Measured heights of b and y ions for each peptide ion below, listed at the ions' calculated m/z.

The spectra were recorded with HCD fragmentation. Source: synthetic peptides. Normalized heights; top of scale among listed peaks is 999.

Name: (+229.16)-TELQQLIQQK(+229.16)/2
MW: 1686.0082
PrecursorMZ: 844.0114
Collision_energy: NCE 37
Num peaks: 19
331.218 330 b1
376.276 669 y1
460.260 999 b2
504.334 569 y2
573.345 519 b3
614.385 90 y8++
632.393 829 y3
701.403 649 b4
745.477 509 y4
829.462 949 b5
858.561 310 y5
942.546 809 b6
986.620 220 y6
1055.630 440 b7
1114.678 170 y7
1183.688 200 b8
1227.762 120 y8
1311.747 70 b9
1356.805 80 y9

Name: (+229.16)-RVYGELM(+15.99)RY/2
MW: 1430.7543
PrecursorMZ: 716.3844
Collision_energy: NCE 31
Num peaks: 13
182.081 131 y1
338.182 131 y2
386.271 545 b1
417.737 81 b5++
474.279 161 b6++
485.340 81 b2
547.797 81 b7++
598.302 373 y4
625.847 646 b8++
834.467 999 b5
947.551 182 b6
1046.498 333 y8
1094.587 91 b7

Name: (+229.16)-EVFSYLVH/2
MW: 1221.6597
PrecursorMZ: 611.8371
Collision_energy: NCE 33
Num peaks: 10
156.077 999 y1
255.145 559 y2
359.213 50 b1
368.229 40 y3
458.281 80 b2
605.350 60 b3
692.382 190 b4
855.445 360 b5
968.529 759 b6
1067.597 300 b7

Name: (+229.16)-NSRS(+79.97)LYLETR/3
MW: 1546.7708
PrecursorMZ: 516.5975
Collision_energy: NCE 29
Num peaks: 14
175.119 220 y1
276.167 999 y2
294.177 300 b3++
341.182 40 y5++
344.213 40 b1
377.676 410 b4++
405.209 130 y3
515.750 280 b6++
518.293 330 y4
572.292 170 b7++
587.346 30 b3
636.813 699 b8++
681.357 310 y5
794.441 210 y6

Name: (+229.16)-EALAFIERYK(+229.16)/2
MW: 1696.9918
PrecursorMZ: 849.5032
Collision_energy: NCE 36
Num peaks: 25
359.213 999 b1
376.276 420 y1
430.250 889 b2
469.287 30 y5++
539.339 320 y2
542.821 50 y6++
543.334 899 b3
578.340 80 y7++
580.337 300 b8++
614.371 729 b4
634.882 50 y8++
661.869 100 b9++
670.400 749 y9++
695.440 589 y3
761.440 529 b5
824.483 220 y4
874.524 300 b6
937.567 290 y5
1003.566 370 b7
1084.635 539 y6
1155.672 789 y7
1159.667 160 b8
1268.756 480 y8
1322.731 220 b9
1339.794 819 y9

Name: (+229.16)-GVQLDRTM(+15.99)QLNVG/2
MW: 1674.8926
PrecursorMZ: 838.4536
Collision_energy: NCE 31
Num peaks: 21
175.108 26 y2
287.192 156 b1
289.151 52 y3
386.260 246 b2
449.769 78 b6++
500.293 65 b7++
514.319 221 b3
573.811 78 b8++
627.403 117 b4
637.840 195 b9++
694.382 311 b10++
742.430 675 b5
751.403 999 b11++
800.938 700 b12++
898.531 52 b6
934.477 182 y8
1049.504 39 y9
1162.589 39 y10
1274.672 39 b9
1290.647 52 y11
1387.756 52 b10

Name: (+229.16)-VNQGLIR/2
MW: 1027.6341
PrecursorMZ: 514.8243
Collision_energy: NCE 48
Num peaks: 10
175.119 999 y1
288.203 90 y2
329.239 410 b1
443.282 470 b2
458.309 90 y4
571.340 340 b3
586.367 60 y5
628.362 999 b4
700.410 130 y6
741.446 170 b5

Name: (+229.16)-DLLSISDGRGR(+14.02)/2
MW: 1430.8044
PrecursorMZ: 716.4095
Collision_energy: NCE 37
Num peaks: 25
189.135 559 y1
246.156 160 y2
331.172 10 y6++
345.197 999 b1
402.257 30 y3
431.230 30 y8++
458.281 569 b2
459.279 659 y4
487.773 30 y9++
544.315 509 y10++
571.365 450 b3
574.306 30 y5
593.835 100 b9++
622.346 290 b10++
658.397 380 b4
661.338 50 y6
771.481 140 b5
774.422 30 y7
858.513 60 b6
861.454 50 y8
973.540 460 b7
974.538 160 y9
1030.562 60 b8
1186.663 40 b9
1243.684 70 b10

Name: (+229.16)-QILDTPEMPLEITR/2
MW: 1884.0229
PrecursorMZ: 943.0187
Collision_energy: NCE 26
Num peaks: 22
175.119 90 y1
276.167 60 y2
358.229 350 b1
389.251 120 y3
430.239 10 y7++
471.313 300 b2
518.293 10 y4
584.397 210 b3
699.424 999 b4
728.430 120 y6
800.472 340 b5
859.471 180 y7
1026.567 150 b7
1085.566 310 y9
1157.607 160 b8
1186.614 719 y10
1301.641 170 y11
1367.744 20 b10
1414.725 210 y12
1496.787 60 b11
1527.809 170 y13
1609.871 40 b12